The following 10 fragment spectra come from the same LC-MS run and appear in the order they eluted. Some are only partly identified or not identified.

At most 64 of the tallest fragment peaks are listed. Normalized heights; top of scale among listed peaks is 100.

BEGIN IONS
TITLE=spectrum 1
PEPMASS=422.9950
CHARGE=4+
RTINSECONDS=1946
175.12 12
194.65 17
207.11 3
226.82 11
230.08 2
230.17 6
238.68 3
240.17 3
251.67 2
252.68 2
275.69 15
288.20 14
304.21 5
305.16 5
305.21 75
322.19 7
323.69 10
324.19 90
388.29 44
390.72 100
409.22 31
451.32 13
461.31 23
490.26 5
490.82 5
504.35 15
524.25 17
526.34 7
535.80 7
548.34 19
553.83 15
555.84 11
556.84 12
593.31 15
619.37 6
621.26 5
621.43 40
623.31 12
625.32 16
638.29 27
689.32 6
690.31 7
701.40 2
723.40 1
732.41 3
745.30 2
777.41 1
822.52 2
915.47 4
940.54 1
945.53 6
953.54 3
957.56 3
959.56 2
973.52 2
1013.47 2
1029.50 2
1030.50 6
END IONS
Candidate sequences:
1) AK(+304.21)DK(+304.21)NDSFR (confidence 0.99)
Stretches of unproven order: A1-K2
Marked peaks:
175.12: y1
322.19: y2
409.22: y3
524.25: y4
638.29: y5
535.80: y6 2+
593.31: y7 2+
504.35: b2
252.68: b2 2+
619.37: b3
526.34: b4 2+
305.16: y2-NH3
621.26: y5-NH3
305.21: tag ion

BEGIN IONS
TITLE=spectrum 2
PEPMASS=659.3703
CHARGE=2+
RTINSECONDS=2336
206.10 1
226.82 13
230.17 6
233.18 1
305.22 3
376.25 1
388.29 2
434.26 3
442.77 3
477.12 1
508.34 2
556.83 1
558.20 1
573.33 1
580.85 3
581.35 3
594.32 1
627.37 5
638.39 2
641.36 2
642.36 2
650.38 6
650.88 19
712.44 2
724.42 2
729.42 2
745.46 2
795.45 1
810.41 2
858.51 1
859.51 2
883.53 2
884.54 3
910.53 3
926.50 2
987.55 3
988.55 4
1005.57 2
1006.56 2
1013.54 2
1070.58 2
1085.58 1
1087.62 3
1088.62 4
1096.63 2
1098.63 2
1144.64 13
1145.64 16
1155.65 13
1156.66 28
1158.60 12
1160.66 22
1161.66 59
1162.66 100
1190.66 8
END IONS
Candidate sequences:
1) (+304.21)-AM(+15.99)ATN(+0.98)GK(+304.21) (confidence 0.35)
2) other (confidence 0.65)
Marked peaks:
508.34: y2
724.42: y4
795.45: y5
376.25: b1
594.32: b3
810.41: b5
627.37: parent-CH4SO 2+
305.22: tag ion

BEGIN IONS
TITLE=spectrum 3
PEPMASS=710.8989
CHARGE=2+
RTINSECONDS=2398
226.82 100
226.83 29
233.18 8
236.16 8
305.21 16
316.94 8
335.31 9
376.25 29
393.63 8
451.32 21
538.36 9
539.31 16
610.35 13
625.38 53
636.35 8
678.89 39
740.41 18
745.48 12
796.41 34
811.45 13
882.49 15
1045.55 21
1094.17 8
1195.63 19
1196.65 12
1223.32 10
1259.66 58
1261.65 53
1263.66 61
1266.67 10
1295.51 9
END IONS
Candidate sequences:
1) (+304.21)-AYAADSSK(+304.21) (confidence 0.99)
Protein: Elongation factor Ts (tsf, P61331); Stretches of unproven order: none
Marked peaks:
451.32: y1
538.36: y2
625.38: y3
740.41: y4
811.45: y5
882.49: y6
1045.55: y7
376.25: b1
539.31: b2
610.35: b3
796.41: b5
305.21: tag ion

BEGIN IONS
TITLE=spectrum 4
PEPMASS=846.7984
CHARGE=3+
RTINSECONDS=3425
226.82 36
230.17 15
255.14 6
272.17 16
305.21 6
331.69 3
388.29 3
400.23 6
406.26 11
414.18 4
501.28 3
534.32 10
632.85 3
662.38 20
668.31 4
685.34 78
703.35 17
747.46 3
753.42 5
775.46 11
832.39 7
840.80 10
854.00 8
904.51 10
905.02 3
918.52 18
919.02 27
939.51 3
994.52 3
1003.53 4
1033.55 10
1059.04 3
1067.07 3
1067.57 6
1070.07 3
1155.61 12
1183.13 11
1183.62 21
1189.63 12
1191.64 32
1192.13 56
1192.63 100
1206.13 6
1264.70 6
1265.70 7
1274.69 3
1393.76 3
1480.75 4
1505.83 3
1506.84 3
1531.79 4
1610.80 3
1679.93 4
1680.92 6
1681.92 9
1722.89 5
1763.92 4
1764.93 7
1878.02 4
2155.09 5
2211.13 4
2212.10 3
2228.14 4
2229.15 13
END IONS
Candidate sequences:
1) (+304.21)-TQQIEELQK(+304.21)EW(+15.99)TQPR (confidence 0.90)
Stretches of unproven order: L7-Q8, P14-R15
Marked peaks:
272.17: y2
400.23: y3
501.28: y4
703.35: y5
832.39: y6
1264.70: y7
632.85: y7 2+
1505.83: y9
753.42: y9 2+
1763.92: y11
1067.07: y14 2+
406.26: b1
534.32: b2
662.38: b3
775.46: b4
904.51: b5
1033.55: b6
1274.69: b8
854.00: b9 2+
918.52: b10 2+
1070.07: b12 2+
255.14: y2-NH3
685.34: y5-H2O
994.52: y13-NH3 2+
747.46: a4
840.80: parent-H2O 3+
305.21: tag ion
919.02: b10 2+ isotope
1067.57: y14 2+ isotope
1265.70: y7 isotope
1506.84: y9 isotope
1764.93: y11 isotope

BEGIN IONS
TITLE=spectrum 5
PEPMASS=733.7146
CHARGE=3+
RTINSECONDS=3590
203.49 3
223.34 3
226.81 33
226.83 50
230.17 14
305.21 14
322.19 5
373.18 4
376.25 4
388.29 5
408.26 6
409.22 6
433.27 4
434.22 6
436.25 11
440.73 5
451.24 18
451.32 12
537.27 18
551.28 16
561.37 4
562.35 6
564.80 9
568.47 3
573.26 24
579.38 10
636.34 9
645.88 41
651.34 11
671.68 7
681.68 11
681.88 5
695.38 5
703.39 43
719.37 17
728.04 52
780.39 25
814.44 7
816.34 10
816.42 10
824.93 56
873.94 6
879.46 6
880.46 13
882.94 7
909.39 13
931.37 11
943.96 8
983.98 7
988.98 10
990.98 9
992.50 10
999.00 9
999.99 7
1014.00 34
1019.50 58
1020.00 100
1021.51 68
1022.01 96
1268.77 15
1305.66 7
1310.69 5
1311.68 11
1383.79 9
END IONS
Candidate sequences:
1) (+304.21)-MDGADDK(+304.21)TVVGASFR with a sodium ion in place of a proton (+21.982 Da); the site is not settled (confidence 0.90)
Protein: Outer membrane protein beta-barrel domain-containing protein (Bd3340, Q6MI35)
Marked peaks:
322.19: y2
409.22: y3
537.27: y5
636.34: y6
1268.77: y9
1383.79: y10
824.93: y13 2+
436.25: b1
551.28: b2
816.34: b5
931.37: b6
816.42: y13-NH3 2+
873.94: y14-NH3 2+
408.26: a1
728.04: parent-NH3 3+
305.21: tag ion

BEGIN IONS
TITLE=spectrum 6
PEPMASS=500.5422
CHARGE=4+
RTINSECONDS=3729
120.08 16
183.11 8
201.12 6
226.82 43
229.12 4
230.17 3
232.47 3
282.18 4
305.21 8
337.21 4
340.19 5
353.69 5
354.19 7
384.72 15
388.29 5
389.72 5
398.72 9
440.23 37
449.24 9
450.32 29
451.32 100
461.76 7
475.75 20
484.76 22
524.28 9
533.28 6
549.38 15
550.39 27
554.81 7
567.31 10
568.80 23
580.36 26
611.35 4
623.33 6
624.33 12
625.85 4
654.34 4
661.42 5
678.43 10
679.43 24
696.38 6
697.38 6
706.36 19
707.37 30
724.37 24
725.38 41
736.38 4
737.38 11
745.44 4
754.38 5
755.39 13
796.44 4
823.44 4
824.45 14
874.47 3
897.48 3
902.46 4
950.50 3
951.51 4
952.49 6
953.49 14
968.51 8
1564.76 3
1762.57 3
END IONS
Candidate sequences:
1) (+304.21)-SHD(-18.01)GLTAPAIAVEK(+304.21) (confidence 0.55)
2) (+304.21)-S(-18.01)HDGLTAPAIAVEK(+304.21) (confidence 0.30)
3) other (confidence 0.15)
The site of the modification is ambiguous.
Protein: Large ribosomal subunit protein bL32 (rpmF, Q6MLJ4)
Marked peaks, assuming the first:
451.32: y1
580.36: y2
679.43: y3
398.72: b5 2+
449.24: b6 2+
968.51: b7
484.76: b7 2+
533.28: b8 2+
568.80: b9 2+
661.42: y3-H2O
440.23: b6-H2O 2+
950.50: b7-H2O
475.75: b7-H2O 2+
524.28: b8-H2O 2+
282.18: internal-PAI
305.21: tag ion
951.51: b7-H2O isotope

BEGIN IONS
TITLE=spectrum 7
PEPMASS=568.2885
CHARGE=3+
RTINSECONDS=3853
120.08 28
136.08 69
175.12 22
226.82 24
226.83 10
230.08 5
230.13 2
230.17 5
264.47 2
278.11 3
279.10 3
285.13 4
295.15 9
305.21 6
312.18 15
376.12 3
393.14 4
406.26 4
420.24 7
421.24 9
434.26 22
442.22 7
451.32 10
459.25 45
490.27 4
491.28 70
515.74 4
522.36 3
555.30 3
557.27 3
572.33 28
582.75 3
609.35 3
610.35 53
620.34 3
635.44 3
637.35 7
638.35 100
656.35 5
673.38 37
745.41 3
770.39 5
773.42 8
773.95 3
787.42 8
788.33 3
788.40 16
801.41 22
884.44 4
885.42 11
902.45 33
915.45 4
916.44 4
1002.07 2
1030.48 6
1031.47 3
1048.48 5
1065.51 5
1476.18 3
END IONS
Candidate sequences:
1) (+304.21)-EGFYNN(+0.98)TIFHR (confidence 0.95)
Stretches of unproven order: none
Marked peaks:
175.12: y1
312.18: y2
459.25: y3
230.13: y3 2+
572.33: y4
673.38: y5
788.40: y6
902.45: y7
1065.51: y8
434.26: b1
491.28: b2
638.35: b3
801.41: b4
915.45: b5
1030.48: b6
295.15: y2-NH3
442.22: y3-NH3
555.30: y4-NH3
656.35: y5-NH3
770.39: y6-H2O
884.44: y7-H2O
885.42: y7-NH3
1048.48: y8-NH3
406.26: a1
610.35: a3
773.42: a4
230.08: internal-NN(+0.98)
285.13: internal-FH
393.14: internal-YNN(+0.98)
120.08: immonium F
136.08: immonium Y
305.21: tag ion

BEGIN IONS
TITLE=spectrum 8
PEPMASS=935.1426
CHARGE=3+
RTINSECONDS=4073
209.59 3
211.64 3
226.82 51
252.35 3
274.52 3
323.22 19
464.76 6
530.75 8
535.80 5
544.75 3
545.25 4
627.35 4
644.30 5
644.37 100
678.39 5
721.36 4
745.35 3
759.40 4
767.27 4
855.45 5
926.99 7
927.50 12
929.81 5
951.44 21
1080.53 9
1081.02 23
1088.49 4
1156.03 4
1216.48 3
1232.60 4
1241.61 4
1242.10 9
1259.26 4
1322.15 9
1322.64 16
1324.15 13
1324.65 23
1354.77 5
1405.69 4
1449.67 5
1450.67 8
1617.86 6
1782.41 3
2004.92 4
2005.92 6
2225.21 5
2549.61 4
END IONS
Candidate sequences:
1) (+304.21)-Q(-17.03)EFSGDHVFDYK(+304.21)DPASLTR (confidence 0.35)
2) other (confidence 0.65)
Marked peaks:
644.37: y6
759.40: y7
1354.77: y9
926.99: y13 2+
951.44: b6
1088.49: b7
544.75: b7 2+
1449.67: b10
1080.53: b13 2+
627.35: y6-NH3
545.25: b7 2+ isotope
927.50: y13 2+ isotope
1450.67: b10 isotope

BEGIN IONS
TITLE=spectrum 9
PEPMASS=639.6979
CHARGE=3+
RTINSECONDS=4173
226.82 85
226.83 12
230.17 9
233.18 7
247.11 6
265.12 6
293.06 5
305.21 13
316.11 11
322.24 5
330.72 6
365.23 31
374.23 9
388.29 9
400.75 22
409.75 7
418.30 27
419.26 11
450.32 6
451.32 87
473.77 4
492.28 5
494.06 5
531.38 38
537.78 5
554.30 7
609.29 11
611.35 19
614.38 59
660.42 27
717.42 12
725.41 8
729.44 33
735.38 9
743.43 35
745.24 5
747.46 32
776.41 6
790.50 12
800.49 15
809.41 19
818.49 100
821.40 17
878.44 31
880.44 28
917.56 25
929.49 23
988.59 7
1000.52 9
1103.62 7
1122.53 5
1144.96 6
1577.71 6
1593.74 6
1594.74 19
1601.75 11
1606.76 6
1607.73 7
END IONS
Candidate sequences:
1) (+304.21)-LIESAVAN(+0.98)AEYK(+304.21) (confidence 0.99)
Protein: Large ribosomal subunit protein uL22 (rplV, Q6MJ19); Stretches of unproven order: none
Marked peaks:
451.32: y1
614.38: y2
743.43: y3
929.49: y5
1000.52: y6
418.30: b1
531.38: b2
660.42: b3
747.46: b4
818.49: b5
917.56: b6
1103.62: b8
725.41: y3-H2O
729.44: b4-H2O
800.49: b5-H2O
790.50: a5
316.11: internal-N(+0.98)AE
305.21: tag ion

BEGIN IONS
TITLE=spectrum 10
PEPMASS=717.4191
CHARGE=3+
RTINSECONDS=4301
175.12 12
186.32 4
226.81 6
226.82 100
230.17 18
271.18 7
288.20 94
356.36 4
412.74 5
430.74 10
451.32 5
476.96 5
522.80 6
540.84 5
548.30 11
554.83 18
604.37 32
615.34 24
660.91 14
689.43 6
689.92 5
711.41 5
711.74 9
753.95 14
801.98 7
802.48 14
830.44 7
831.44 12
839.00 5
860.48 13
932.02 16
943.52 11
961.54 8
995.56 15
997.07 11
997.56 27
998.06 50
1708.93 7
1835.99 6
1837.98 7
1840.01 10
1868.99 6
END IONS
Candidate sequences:
1) (+304.21)-GADK(+304.21)QVIGQ(+0.98)VAADLR (confidence 0.95)
Stretches of unproven order: G1-D3, K4-Q5, G8-Q9, V10-A11, A12-D13
Marked peaks:
175.12: y1
288.20: y2
830.44: y8
943.52: y9
801.98: y12 2+
548.30: b3
554.83: b5 2+
604.37: b6 2+
660.91: b7 2+
753.95: b9 2+
839.00: b11 2+
932.02: b13 2+
271.18: y2-NH3
711.41: parent-H2O 3+
711.74: parent-NH3 3+
802.48: y12 2+ isotope

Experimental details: Protease for the digest: trypsin. Spectra from Orbitrap Fusion Lumos.